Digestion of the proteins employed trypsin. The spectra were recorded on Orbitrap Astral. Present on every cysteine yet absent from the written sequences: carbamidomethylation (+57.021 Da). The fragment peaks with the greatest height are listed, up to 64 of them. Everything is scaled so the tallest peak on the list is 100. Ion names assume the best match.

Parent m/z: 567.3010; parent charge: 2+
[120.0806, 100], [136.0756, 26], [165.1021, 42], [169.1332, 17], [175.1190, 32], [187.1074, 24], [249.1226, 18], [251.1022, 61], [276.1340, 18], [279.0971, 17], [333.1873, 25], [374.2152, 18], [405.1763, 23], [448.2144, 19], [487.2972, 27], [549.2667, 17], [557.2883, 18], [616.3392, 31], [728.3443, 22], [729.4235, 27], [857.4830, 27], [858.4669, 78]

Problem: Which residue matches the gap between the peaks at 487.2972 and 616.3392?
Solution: Observed 129.0420, residue mass 129.0426, matched to glutamine (Q) with deamidation.

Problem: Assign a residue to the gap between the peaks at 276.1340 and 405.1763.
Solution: The gap is 129.0423, which matches glutamate (E), residue mass 129.0426.

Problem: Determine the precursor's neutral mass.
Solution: That works out to 1132.587 Da: (m/z − 1.00728) × 2.

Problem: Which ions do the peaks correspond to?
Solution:
* 120.0806 = F immonium
* 175.1190 = y1
* 276.1340 = b2
* 374.2152 = y4
* 405.1763 = b3
* 487.2972 = y5
* 616.3392 = y6
* 729.4235 = y7
* 858.4669 = y8

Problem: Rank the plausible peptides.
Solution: FQELQ(deam)LAAGR
Conf.: confident
Next best: none found